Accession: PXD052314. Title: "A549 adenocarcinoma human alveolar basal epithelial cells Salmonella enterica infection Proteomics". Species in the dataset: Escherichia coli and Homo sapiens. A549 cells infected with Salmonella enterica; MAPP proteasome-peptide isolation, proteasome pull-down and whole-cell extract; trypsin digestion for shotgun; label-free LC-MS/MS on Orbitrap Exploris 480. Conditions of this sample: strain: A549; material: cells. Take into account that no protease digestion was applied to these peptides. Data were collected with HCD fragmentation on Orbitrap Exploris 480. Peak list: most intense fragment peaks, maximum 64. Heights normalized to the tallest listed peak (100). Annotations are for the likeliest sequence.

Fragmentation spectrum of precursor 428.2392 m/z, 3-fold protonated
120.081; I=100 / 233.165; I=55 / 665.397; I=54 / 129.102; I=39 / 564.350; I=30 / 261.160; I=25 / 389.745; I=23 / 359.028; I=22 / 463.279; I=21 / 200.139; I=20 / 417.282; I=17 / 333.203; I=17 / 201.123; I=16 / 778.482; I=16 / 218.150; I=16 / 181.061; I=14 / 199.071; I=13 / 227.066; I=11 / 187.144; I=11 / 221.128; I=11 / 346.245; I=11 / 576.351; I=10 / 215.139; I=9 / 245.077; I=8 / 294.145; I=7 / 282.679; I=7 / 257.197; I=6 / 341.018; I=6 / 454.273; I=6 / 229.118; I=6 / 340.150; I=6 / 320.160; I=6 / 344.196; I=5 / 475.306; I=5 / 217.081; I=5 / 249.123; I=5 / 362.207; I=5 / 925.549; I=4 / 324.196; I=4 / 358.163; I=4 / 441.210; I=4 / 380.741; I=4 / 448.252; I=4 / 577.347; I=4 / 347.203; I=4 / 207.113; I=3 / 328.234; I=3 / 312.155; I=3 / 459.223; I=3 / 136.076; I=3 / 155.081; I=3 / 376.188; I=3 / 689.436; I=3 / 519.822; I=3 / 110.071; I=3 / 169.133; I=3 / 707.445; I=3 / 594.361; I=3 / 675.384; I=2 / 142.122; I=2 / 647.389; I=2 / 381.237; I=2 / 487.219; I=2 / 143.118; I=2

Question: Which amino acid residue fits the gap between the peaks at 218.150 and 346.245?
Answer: The two peaks differ by 128.095; this matches lysine (K), residue mass 128.095.

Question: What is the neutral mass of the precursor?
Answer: Using (m/z − 1.00728) × 3, the mass is 1281.696 Da.

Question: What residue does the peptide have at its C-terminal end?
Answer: Alanine, written A.

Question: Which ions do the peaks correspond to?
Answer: [(218.150, "y2 +KA"), (346.245, "y3 +K"), (417.282, "y4 +A"), (564.350, "y5 +F"), (282.679, "y5²⁺"), (665.397, "y6 +T"), (333.203, "y6²⁺"), (778.482, "y7 +L"), (389.745, "y7²⁺"), (925.549, "y8 +F"), (463.279, "y8²⁺"), (519.822, "y9²⁺ +L"), (245.077, "b2 +ED"), (358.163, "b3 +L"), (200.139, "y2-H2O"), (201.123, "y2-NH3"), (328.234, "y3-H2O"), (647.389, "y6-H2O"), (324.196, "y6-H2O²⁺"), (380.741, "y7-H2O²⁺"), (454.273, "y8-H2O²⁺"), (227.066, "b2-H2O"), (340.150, "b3-H2O"), (487.219, "b4-H2O"), (217.081, "a2"), (187.144, "LT-CO internal"), (215.139, "LT internal"), (221.128, "TF-CO internal"), (229.118, "DL internal"), (233.165, "LF-CO internal"), (249.123, "TF internal"), (257.197, "KK internal"), (261.160, "LF internal"), (320.160, "TFA internal"), (344.196, "FLT-H2O internal"), (362.207, "FLT internal"), (376.188, "DLF internal"), (475.306, "FAKK internal"), (120.081, "immonium F")]

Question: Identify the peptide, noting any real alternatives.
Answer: EDLFLTFAKKA (secure)

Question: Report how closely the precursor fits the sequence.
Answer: The calculated m/z is 428.2396, so the error is -0.9 ppm.

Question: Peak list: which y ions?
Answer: y2, y3, y4, y5, y6, y7, y8 and y9.